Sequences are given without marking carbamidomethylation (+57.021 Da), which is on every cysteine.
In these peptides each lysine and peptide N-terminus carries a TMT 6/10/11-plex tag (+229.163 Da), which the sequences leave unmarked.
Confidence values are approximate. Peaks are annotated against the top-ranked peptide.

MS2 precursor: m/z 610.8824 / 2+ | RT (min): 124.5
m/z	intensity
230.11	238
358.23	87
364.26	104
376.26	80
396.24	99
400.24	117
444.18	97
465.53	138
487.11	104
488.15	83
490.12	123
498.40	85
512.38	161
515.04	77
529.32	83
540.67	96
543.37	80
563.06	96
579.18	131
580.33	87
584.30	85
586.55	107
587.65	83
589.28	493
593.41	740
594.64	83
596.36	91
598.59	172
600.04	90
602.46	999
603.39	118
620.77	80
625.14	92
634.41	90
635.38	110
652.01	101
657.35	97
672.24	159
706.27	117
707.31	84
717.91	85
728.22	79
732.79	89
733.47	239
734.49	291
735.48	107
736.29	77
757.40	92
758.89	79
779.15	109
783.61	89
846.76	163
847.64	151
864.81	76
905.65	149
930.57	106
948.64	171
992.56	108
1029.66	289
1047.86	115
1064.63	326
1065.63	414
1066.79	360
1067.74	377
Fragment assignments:
734.49 → y6+
634.41 → b4+
733.47 → b5+ +V
846.76 → b6+ +L
358.23 → y3-NH3+
735.48 → y6+ 13C
Shortlist: {"SGLFVLTVR": "98%"}
Modified residues: only the fixed ones | Calculated monoisotopic mass: 1219.7491 Da | Share of listed intensity explained: 9% | Bond coverage: 4 of 8 | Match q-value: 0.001 | Protein: PDZ domain-containing protein 2 (PDZD2, O15018) | Location: 662-670 | Species: Homo sapiens

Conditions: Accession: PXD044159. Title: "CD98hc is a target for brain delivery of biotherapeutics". Taxon: Homo sapiens. Digestion enzyme: trypsin. Acquisition details: instrument Orbitrap Fusion, fragmentation CID. MS2 resolution: low (0.5 m/z tolerance).